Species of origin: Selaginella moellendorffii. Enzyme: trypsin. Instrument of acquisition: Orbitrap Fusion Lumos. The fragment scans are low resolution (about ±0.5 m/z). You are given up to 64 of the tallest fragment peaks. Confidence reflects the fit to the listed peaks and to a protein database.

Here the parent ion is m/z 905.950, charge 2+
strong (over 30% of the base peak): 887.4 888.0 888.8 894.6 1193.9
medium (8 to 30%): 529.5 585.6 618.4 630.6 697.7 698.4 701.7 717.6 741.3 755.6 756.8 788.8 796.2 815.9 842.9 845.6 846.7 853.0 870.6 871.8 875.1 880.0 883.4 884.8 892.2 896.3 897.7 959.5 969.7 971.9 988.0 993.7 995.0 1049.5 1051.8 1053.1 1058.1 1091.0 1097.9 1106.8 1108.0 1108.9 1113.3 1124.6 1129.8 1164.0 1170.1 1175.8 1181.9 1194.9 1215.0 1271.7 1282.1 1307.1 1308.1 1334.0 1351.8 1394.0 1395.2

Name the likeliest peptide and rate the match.
FDELISLM(ox)ESGLGLDR [99%]

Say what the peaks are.
630.6 y6 | 717.6 y7 +S | 846.7 y8 +E | 993.7 y9 +M(ox) | 1106.8 y10 +L | 1193.9 y11 +S | 618.4 b5 | 1351.8 b12 | 1175.8 y11-H2O | 1108.0 y10 13C | 1194.9 y11 13C

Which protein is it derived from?
Clathrin heavy chain (SELMODRAFT_149750, D8RTG1), residues 1310 to 1325; it is shared, with other genes numbering 1.